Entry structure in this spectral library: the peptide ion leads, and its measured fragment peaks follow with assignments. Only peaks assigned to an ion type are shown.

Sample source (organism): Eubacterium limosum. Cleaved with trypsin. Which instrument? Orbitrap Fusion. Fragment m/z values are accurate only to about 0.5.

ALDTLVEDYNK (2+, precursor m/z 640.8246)
300.11;7 "b3"
401.14;14 "b4"
424.20;7 "y3"
486.26;8 "a5"
496.26;23 "b5-H2O"
514.28;54 "b5"
515.23;11 "b5 iso1"
539.25;24 "y4"
540.17;7 "y4 iso1"
595.34;9 "b6-H2O"
613.39;41 "b6"
614.38;18 "b6 iso1"
631.61;52 "p-H2O++"
668.27;47 "y5"
669.26;15 "y5 iso1"
742.38;15 "b7"
767.33;100 "y6"
768.33;35 "y6 iso1"
857.39;6 "b8"
880.38;12 "y7"
881.34;6 "y7 iso1"
981.42;11 "y8"
1096.40;25 "y9"
1097.41;13 "y9 iso1"
1134.42;9 "b10"
1135.41;6 "b10 iso1"
ID confidence: 99%

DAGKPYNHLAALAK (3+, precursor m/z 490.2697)
428.35;18 "y12+++"
442.30;25 "b8++"
452.11;26 "b5-NH3 or y13+++"
469.09;8 "b5"
473.20;28 "y5"
474.38;6 "y5 iso1"
484.63;100 "p-H2O+++"
534.19;8 "b10++"
549.42;49 "y10++"
586.32;14 "y6"
626.43;6 "b12++"
641.92;28 "y12++"
746.33;6 "b7"
ID confidence: 99%

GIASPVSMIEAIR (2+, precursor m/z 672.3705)
329.14;16 "b4"
359.25;7 "y3"
488.42;10 "y4"
508.58;27 "y9++"
552.10;34 "y10++"
587.34;22 "y11++"
601.37;14 "y5"
663.64;62 "p-H2O++"
725.29;7 "b8-H2O"
732.47;7 "y6"
743.28;8 "b8"
819.44;15 "y7"
820.38;7 "y7 iso1"
856.47;7 "b9"
985.70;7 "b10"
1015.60;100 "y9"
1016.62;39 "y9 iso1"
1102.66;13 "y10"
1103.63;8 "y10 iso1"
1169.60;18 "b12"
1170.66;9 "b12 iso1"
1173.75;9 "y11"
1174.71;8 "y11 iso1"
ID confidence: 99%

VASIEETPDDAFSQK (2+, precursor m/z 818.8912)
353.17;5 "b4-H2O"
362.23;10 "y3"
500.29;7 "b5"
509.21;6 "y4"
580.38;7 "y5"
611.35;8 "b6-H2O"
629.37;10 "b6"
712.32;31 "b7-H2O"
713.28;7 "b7-H2O iso1"
724.79;8 "y13-H2O++"
730.39;26 "b7"
733.66;17 "y13++"
809.63;36 "p-H2O++"
810.28;39 "y7"
907.37;100 "y8"
908.38;55 "y8 iso1"
1008.39;51 "y9"
1009.34;27 "y9 iso1"
1119.54;9 "y10-H2O"
1137.47;26 "y10"
1138.48;21 "y10 iso1"
1248.63;5 "y11-H2O"
1266.46;25 "y11"
1267.44;14 "y11 iso1"
1275.55;11 "b12"
ID confidence: 99%